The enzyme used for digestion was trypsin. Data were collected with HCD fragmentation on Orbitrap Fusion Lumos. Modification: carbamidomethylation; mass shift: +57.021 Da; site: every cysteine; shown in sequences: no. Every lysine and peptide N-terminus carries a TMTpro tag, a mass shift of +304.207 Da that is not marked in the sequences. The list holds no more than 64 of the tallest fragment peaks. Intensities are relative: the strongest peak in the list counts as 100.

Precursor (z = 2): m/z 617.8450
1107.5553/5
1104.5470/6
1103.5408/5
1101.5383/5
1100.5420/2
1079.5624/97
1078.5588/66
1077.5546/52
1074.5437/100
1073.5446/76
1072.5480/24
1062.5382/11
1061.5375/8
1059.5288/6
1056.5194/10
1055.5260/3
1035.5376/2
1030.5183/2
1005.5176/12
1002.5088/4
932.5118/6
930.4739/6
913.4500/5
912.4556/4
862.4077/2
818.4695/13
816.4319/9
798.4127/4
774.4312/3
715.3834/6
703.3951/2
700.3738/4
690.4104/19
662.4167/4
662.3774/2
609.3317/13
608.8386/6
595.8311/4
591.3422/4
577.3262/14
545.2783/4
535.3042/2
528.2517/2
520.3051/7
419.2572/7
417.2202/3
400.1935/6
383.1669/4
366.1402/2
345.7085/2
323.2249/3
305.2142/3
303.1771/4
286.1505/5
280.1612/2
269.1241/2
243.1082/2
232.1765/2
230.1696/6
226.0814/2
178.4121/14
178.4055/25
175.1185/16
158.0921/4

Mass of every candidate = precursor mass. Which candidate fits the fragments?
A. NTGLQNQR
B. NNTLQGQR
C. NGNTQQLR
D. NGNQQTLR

A. Count of matched b and y ions: 12 for A, 5 for B, 3 for C and 3 for D.

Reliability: very high, 99%
Annotation: 158.0921 y1-NH3; 175.1185 y1; 286.1505 y2-NH3; 303.1771 y2; 305.2142 cleaved tag; 400.1935 y3-NH3; 417.2202 y3; 419.2572 b1; 520.3051 b2; 528.2517 y4-NH3; 545.2783 y4; 577.3262 b3; 608.8386 precursor-H2O++; 609.3317 precursor-NH3++; 662.4167 a4; 690.4104 b4; 715.3834 y6; 816.4319 y7; 818.4695 b5; 932.5118 b6